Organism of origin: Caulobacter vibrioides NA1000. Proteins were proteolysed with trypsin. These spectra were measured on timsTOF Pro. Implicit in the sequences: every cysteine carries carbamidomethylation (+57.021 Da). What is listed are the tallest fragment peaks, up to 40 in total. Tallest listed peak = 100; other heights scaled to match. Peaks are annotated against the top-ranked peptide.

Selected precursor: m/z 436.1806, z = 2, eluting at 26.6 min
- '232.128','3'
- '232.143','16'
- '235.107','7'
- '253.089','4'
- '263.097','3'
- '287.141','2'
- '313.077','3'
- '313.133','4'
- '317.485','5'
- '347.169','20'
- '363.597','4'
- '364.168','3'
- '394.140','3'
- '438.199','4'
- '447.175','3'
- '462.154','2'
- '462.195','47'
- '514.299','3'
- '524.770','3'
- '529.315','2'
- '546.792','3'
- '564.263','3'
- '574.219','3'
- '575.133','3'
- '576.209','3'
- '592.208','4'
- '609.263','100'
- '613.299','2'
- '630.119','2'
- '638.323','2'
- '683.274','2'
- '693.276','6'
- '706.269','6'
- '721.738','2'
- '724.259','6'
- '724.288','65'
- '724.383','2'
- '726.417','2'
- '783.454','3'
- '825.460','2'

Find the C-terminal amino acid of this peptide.
R, arginine.

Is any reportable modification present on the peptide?
No reportable modification.

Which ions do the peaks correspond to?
{"232.143": "y2 +GR", "347.169": "y3 +D", "462.195": "y4 +D", "609.263": "y5 +F", "724.288": "y6 +D", "263.097": "b2 +FD", "706.269": "y6-H2O", "235.107": "a2"}

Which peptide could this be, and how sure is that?
FDFDDGR
P(correct): 99%
Alternatives: n/a

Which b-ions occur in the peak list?
b2.

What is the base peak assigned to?
The identity of the m/z 609.263 peak is y5: the last 5 residues (FDDGR), charge 1+.